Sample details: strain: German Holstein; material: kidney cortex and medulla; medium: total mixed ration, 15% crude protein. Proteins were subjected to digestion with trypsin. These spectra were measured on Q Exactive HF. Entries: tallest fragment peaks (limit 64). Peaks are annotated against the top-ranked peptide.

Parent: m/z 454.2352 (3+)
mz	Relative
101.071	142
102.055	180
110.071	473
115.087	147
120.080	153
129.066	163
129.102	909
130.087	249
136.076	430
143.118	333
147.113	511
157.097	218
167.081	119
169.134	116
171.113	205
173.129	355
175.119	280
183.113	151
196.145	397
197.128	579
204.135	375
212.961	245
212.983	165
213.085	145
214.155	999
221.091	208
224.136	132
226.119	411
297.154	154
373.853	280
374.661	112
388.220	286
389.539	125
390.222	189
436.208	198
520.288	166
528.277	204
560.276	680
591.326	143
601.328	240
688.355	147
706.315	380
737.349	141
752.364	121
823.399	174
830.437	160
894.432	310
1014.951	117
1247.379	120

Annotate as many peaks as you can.
101.07: a1
129.10: y1-H2O
130.09: y1-NH3
147.11: y1
204.14: y2
214.16: a2
224.14: y4^2
297.15: int. PQA
373.85: y11^3
520.29: b5-H2O
528.28: y11-CH4SO^2
560.28: y11^2
591.33: b6-H2O
752.36: y7
823.40: y8
830.44: y9-CH4SO
894.43: y9

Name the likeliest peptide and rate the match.
QIPQAAASM(+15.99)KDGK [near certain, 99%]